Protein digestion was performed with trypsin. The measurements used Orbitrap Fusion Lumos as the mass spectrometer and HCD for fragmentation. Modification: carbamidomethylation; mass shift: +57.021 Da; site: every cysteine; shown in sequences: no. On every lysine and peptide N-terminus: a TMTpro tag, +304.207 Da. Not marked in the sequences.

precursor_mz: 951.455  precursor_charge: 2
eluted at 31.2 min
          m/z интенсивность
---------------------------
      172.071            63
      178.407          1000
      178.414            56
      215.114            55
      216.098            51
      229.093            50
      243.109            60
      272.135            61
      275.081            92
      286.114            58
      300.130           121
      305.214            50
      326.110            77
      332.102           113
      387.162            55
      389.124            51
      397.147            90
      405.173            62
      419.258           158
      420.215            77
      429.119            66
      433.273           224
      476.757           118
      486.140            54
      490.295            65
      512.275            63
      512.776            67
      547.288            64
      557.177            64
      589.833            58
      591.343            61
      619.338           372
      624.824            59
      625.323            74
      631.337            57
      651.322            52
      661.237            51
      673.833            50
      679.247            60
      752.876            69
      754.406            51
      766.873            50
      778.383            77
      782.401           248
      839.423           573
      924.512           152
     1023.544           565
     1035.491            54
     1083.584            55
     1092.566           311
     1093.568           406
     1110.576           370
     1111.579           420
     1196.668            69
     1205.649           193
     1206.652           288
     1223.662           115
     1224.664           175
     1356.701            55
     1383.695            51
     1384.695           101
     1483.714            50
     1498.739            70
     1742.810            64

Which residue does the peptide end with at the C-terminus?
Residue: serine (S).

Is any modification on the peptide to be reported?
No, there is none to report.

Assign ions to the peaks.
405.17 [y6] | 679.25 [y8 +CN] | 433.27 [b1 +Q] | 490.30 [b2 +G] | 619.34 [b3 +E] | 782.40 [b4 +Y] | 839.42 [b5 +G] | 1023.54 [b7 +LA] | 1110.58 [b8 +S] | 1223.66 [b9 +I] | 1383.70 [b10 +C] | 216.10 [y3-H2O] | 387.16 [y6-H2O] | 661.24 [y8-H2O] | 1092.57 [b8-H2O] | 1205.65 [b9-H2O] | 591.34 [a3] | 754.41 [a4] | 172.07 [int. NG] | 229.09 [int. NGG] | 243.11 [int. GGGA] | 275.08 [int. CN] | 286.11 [int. NGGG] | 332.10 [int. CNG] | 389.12 [int. CNGG] | 305.21 [cleaved tag] | 1093.57 [b8-H2O isotope] | 1111.58 [b8 isotope]

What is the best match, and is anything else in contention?
QGEYGLASICNGGGGAS [99%]

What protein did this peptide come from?
Acetyl-CoA acetyltransferase, mitochondrial (ACAT1, P24752), residues 404 to 420.